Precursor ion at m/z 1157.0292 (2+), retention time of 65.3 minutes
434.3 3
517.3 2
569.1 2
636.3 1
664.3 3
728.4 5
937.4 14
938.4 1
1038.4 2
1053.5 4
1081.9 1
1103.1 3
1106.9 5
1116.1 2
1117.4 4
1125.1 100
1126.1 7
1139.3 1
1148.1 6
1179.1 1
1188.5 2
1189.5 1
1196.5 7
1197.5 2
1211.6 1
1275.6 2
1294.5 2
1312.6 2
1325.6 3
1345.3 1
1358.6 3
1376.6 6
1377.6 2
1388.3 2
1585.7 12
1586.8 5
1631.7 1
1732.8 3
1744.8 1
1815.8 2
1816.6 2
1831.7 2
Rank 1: [TMTpro]-EM[Oxidation]FPYEASTPTGISASC[Methylthio]R
Estimated probability: 99%
Mods: a TMTpro tag on the N-terminus, oxidation on M2 and methylthio (MMTS) blocking on C17; Molecular formula: C92[13C]7H154N22[15N]2O33S3; Monoisotopic mass: 2312.0448 Da; Error: -0.4 ppm; Matched intensity: 83%; Bonds covered: 9 of 17; Protein: Lamina-associated polypeptide 2, isoforms beta/gamma (TMPO, P42167); Organism: Homo sapiens; Neutral mass: 2312.044 Da; Order not shown by the fragments: P4-Y5, P10-I13, S14-R18
Fragment annotation: y11 at 1125.1, y9 at 937.4, y15 at 1585.7, y11 iso1 at 1126.1, y12 at 1196.5, b9 at 1376.6, precursor-H2O++ at 1148.1, y15 iso1 at 1586.8, b3 at 728.4, b6 at 1117.4, y6-H2O at 664.3, b9-H2O at 1358.6, b1 at 434.3, y16 at 1732.8, y13 at 1325.6, y5 at 569.1, y10 at 1038.4, y12 iso1 at 1197.5, b9 iso1 at 1377.6, b13 at 1744.8, y9 iso1 at 938.4

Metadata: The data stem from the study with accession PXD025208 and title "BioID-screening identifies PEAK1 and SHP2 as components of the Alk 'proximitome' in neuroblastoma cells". organism=Homo sapiens. Streptavidin pull-down of biotinylated proteins, on-bead LysC/trypsin digestion, TMTpro 16-plex labelling, high-pH reversed-phase fractionation into 5 fractions; nanoLC C18 on Orbitrap Fusion Lumos, SPS-MS3 reporter quantitation. Sample conditions: strain: neuroblastoma cell line expressing inducible ALK-BirA*; material: cells; extract: streptavidin pull-down of biotinylated proteins. Enzymatic digestion was performed using trypsin. Mass spectrometer Orbitrap Fusion Lumos, fragmentation CID. Fragment m/z values are accurate only to about 0.5.